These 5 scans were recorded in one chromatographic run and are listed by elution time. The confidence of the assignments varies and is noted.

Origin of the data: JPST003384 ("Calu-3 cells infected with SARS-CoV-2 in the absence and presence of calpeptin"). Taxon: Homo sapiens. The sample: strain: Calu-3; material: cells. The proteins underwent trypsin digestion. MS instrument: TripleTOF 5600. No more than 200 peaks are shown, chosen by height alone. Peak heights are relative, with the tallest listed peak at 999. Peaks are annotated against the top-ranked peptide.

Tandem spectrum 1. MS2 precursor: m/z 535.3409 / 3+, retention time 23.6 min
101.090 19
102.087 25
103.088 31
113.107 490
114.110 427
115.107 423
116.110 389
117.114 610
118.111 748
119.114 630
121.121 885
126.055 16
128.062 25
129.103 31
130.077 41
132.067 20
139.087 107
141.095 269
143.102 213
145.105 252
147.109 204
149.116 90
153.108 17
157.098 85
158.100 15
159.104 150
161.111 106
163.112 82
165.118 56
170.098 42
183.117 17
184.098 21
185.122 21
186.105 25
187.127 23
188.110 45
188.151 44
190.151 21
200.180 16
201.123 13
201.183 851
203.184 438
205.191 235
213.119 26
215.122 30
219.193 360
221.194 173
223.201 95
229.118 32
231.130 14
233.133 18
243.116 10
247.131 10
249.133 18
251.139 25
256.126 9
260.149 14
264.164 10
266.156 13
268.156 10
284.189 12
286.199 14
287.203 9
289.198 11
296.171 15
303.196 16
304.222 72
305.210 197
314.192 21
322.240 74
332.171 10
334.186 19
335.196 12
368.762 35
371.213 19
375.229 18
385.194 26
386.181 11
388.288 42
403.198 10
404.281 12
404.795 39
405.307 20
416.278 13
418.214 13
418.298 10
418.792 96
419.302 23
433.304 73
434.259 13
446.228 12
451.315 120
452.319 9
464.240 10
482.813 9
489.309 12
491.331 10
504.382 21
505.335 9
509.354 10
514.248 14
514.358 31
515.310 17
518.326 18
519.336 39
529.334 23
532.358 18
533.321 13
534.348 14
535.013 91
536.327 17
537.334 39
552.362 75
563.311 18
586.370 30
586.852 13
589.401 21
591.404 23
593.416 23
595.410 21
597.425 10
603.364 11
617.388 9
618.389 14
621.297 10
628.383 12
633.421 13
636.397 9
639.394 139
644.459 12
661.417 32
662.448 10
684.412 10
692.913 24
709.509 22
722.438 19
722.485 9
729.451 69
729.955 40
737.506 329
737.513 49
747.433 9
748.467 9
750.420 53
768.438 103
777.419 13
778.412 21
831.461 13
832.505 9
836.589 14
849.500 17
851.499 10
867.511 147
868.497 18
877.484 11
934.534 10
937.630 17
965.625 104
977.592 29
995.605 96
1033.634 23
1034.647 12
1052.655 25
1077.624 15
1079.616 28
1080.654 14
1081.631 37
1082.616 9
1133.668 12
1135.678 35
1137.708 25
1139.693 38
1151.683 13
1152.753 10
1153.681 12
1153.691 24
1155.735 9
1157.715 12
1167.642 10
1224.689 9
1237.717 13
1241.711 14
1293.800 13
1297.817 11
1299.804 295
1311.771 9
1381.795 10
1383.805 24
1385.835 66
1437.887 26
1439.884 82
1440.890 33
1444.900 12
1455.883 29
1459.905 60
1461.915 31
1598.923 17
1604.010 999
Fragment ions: none made
Leading candidate: no peptide assigned

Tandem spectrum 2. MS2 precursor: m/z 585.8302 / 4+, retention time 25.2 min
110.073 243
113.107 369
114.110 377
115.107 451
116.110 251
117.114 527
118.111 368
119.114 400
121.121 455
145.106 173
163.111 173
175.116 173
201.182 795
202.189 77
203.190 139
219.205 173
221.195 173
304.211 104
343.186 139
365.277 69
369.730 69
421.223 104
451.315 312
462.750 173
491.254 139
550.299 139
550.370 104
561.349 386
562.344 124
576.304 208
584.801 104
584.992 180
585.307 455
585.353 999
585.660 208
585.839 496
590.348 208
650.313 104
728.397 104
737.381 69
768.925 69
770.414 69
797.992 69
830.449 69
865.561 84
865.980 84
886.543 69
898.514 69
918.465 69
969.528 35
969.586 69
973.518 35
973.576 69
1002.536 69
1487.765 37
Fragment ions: none made
Leading candidate: no confident match

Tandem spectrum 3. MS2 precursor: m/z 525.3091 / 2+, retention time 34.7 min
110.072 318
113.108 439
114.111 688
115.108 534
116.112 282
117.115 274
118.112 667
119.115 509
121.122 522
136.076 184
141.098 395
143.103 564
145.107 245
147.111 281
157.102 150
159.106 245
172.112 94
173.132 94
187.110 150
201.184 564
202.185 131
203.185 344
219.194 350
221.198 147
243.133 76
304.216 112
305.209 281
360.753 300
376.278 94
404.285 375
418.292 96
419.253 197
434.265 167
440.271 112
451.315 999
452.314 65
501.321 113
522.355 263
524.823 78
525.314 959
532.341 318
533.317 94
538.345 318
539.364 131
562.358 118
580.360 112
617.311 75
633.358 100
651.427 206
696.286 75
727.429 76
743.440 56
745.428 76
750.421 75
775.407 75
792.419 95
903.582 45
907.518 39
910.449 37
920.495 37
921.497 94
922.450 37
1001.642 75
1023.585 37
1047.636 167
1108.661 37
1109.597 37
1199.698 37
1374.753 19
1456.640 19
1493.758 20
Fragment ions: none made
Leading candidate: unidentified

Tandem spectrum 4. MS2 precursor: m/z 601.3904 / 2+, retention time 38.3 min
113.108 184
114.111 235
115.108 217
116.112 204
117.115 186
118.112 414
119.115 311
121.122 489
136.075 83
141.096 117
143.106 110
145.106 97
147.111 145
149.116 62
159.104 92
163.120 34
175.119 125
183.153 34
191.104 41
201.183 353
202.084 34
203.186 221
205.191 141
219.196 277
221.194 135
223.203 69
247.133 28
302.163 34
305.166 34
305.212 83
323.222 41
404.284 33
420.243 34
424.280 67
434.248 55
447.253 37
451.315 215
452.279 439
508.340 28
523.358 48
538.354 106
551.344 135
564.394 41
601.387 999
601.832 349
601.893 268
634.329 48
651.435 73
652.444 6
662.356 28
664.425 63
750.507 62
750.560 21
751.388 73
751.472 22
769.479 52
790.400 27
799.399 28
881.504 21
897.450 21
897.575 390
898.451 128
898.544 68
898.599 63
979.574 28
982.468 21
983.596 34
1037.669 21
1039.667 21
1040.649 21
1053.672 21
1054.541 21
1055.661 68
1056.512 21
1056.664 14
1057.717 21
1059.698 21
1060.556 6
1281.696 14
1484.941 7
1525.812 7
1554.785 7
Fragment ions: none made
Leading candidate: unassigned

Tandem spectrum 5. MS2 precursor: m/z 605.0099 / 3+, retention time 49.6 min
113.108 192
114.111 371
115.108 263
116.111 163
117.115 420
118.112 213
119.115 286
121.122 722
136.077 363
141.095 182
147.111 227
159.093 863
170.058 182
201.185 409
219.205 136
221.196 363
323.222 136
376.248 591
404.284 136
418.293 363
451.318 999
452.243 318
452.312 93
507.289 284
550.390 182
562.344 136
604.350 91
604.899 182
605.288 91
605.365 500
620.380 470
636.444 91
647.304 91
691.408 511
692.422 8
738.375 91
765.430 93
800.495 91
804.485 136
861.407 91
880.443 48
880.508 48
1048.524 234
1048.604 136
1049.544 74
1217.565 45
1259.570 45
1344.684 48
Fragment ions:
ion	m/z
y1	451.318
b1	376.248
b2	507.289
b3	620.380
b4	691.408
b5	804.485
y2-NH3	562.344
b9-H2O	1344.684
W immonium	159.093
tag reporter	113.108
tag reporter	114.111
tag reporter	115.108
tag reporter	116.111
tag reporter	117.115
tag reporter	118.112
tag reporter	119.115
tag reporter	121.122
Leading candidate: [iTRAQ8plex]-AMLAIEDWQK[iTRAQ8plex]
Chance of being right: 0.90
Competing matches: none found
Precursor error: +0.7 ppm